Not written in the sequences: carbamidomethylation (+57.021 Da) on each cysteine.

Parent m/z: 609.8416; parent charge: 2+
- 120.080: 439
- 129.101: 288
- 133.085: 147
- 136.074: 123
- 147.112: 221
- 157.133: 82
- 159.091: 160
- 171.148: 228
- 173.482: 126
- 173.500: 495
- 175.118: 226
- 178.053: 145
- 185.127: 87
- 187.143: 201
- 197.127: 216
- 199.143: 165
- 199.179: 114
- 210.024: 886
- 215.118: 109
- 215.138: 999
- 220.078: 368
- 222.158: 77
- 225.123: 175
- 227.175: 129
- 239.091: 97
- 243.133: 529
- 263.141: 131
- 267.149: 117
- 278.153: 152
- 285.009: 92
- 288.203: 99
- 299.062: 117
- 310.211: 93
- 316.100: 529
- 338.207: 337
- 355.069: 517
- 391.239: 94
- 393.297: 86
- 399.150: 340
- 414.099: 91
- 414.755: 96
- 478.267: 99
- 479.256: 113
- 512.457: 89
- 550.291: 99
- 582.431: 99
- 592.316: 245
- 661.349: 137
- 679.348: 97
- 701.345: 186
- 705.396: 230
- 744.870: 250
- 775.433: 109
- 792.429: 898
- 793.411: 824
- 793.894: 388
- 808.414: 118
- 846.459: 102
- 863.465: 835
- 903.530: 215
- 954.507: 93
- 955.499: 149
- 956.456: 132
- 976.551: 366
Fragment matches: 215.138 [a(2)]; 792.429 [y(7)]; 863.465 [y(8)]; 243.133 [b(2)]; 976.551 [y(9)]; 338.207 [b(3)-H2O]; 129.101 [y(1)-H2O]; 592.316 [y(5)]; 705.396 [y(6)]; 147.112 [y(1)]; 225.123 [b(2)-H2O]; 278.153 [y(2)]; 478.267 [y(4)]; 391.239 [y(3)]
Matches:
#1 ELLASINSLMK (99%)
Calculated monoisotopic mass: 1217.6690 Da
Measured neutral mass: 1217.669 Da
Order taken from the database: E1-L2

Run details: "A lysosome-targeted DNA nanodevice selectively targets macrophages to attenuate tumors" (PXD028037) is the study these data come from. Source organism: Mus musculus. Enzymatic digestion was performed using trypsin. Acquisition details: instrument Orbitrap Fusion Lumos, fragmentation HCD.